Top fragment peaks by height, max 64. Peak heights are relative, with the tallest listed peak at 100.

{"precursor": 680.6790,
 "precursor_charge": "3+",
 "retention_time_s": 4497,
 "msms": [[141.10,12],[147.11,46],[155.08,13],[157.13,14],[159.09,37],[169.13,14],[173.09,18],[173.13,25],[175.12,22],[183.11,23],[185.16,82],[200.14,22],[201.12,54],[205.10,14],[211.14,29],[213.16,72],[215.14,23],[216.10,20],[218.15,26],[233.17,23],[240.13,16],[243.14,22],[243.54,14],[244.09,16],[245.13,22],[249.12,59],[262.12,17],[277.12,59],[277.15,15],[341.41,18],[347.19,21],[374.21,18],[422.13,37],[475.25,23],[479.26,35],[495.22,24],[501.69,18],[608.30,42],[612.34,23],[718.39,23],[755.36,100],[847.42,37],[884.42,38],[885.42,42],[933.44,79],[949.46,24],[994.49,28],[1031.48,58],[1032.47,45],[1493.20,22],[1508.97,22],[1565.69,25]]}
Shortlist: {"VIVWNGPSGVFEFENFAK": 0.99}
PTMs: none | Calculated mass: 2039.0153 Da | Precursor mass error: -0.0 ppm | Bonds covered: 10 of 17 | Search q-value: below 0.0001 | Protein: Phosphoglycerate kinase (LOC103510946, A0A1S3D5F9) | Position in protein: 331-348 | Species: Diaphorina citri | Stretches of unproven order: V1-I2, V3-N5, G6-V10
Peak identities:
y1	147.11
y2	218.15
y3++	183.11
y4	479.26
y4++	240.13
y5	608.30
y6	755.36
y7	884.42
y8	1031.48
b2	213.16
b5	612.34
y2-H2O	200.14
y2-NH3	201.12
a2	185.16
imm. W	159.09
y7 M+1	885.42

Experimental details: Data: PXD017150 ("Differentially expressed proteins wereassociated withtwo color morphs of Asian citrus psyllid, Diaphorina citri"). The sample was taken from Diaphorina citri. Digestion enzyme: trypsin. Instrument of acquisition: Q Exactive.